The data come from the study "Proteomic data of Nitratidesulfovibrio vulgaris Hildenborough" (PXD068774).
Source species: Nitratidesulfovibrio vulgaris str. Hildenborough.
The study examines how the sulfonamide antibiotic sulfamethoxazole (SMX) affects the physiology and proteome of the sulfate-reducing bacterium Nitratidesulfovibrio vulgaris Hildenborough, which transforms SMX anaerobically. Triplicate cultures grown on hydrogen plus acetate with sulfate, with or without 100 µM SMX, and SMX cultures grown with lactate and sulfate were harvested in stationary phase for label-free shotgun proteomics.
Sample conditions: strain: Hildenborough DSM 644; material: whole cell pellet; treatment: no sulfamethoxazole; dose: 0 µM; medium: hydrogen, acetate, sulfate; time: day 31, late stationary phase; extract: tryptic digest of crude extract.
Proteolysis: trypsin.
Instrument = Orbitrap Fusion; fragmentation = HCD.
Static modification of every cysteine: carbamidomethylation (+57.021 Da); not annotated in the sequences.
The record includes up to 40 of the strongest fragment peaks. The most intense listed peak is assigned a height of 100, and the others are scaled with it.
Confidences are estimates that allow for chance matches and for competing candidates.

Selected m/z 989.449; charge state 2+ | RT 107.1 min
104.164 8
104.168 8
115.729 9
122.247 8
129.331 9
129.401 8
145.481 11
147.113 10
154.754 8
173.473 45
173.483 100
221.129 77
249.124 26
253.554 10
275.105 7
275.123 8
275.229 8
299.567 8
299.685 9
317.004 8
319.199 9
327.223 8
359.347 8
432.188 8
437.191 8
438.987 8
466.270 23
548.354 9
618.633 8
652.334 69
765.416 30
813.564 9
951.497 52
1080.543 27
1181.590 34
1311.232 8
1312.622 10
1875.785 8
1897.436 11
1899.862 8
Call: TFSNSEMTEWLGEFTAK
Probability correct: 99%
Elemental formula: C88H128N20O30S; Intensity explained: 51%; Species: Nitratidesulfovibrio vulgaris; Order not shown by the fragments: T1-F2, S3-E6, G12-E13, T15-A16
Identified fragments:
| m/z | ion |
|---|---|
| 221.129 | a2 |
| 652.334 | y6 |
| 951.497 | y8 |
| 1181.590 | y10 |
| 765.416 | y7 |
| 1080.543 | y9 |
| 249.124 | b2 |
| 466.270 | y4 |
| 1312.622 | y11 |
| 147.113 | y1 |
| 319.199 | y3 |
| 432.188 | b4-18 |